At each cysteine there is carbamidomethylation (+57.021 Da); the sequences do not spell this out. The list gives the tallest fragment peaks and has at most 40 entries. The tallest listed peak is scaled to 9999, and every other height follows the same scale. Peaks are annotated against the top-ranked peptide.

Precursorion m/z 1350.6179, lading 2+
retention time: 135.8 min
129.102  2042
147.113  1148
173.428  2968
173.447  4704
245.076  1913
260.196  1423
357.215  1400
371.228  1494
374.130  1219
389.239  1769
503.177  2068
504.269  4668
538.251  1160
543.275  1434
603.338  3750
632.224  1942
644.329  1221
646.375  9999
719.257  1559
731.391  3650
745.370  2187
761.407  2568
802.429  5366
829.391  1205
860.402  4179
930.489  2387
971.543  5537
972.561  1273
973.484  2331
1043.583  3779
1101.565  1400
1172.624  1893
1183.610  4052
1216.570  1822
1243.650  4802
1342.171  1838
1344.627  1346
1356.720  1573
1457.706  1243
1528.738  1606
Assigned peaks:
147.11  y1
646.38  y6
761.41  y7
971.54  y9
1183.61  y11
129.10  y1-H2O
374.13  b3-NH3
503.18  b4-NH3
632.22  b5-NH3
719.26  b6-NH3
538.25  internal PDPID
Proposed sequence: QFDEESLESFSSMPDPIDPTTVTK, probability 60%

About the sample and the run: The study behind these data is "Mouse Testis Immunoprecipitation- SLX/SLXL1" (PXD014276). Sample source (organism): Mus musculus. Recorded for this sample: material: testis lysate; treatment: SLX/SLXL1 antibody immunoprecipitation. The proteins were cleaved with trypsin. Which fragmentation method? HCD.